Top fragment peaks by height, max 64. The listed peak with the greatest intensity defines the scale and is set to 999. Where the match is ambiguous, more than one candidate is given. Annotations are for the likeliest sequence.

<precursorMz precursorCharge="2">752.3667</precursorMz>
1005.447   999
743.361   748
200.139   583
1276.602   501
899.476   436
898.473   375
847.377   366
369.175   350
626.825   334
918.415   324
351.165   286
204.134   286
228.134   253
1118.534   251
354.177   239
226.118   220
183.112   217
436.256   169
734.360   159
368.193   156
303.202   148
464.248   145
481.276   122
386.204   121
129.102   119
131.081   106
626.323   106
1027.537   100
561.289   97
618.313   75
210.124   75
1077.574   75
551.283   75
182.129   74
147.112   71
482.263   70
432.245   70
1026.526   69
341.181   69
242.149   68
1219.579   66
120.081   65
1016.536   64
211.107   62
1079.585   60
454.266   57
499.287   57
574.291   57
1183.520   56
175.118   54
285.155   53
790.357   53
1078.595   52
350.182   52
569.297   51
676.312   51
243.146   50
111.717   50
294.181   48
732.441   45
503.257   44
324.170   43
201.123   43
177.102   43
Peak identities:
* 147.11 = y1 +K
* 204.13 = y2 +G
* 303.20 = y3 +V
* 432.25 = y4 +E
* 561.29 = y5 +E
* 676.31 = y6 +D
* 790.36 = y7 +N
* 847.38 = y8 +G
* 918.42 = y9 +A
* 1005.45 = y10 +S
* 1118.53 = y11 +I
* 1219.58 = y12 +T
* 1276.60 = y13 +G
* 228.13 = b2 +QV
* 285.16 = b3 +G
* 386.20 = b4 +T
* 499.29 = b5 +I
* 129.10 = y1-H2O
* 210.12 = b2-H2O
* 211.11 = b2-NH3
* 368.19 = b4-H2O
* 369.18 = b4-NH3
* 481.28 = b5-H2O
* 482.26 = b5-NH3
* 569.30 = b6-NH3
* 1183.52 = b12-H2O
* 200.14 = a2
* 743.36 = precursor-H2O²⁺
* 183.11 = internal IS-H2O
* 201.12 = internal IS
Suggested sequence: QVGTISAGNDEEVGK (99%)
PTMs: none; Elemental formula: C61H102N18O26; Bond coverage: 13 of 14; Observed mass: 1502.719 Da; Order not fixed by the main ion series: Q1-V2

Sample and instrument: Conditions of this sample: organism: Synechococcus; treatment: cyanophage infection. Cleavage enzyme: trypsin. Fragmentation: HCD; instrument: Q Exactive.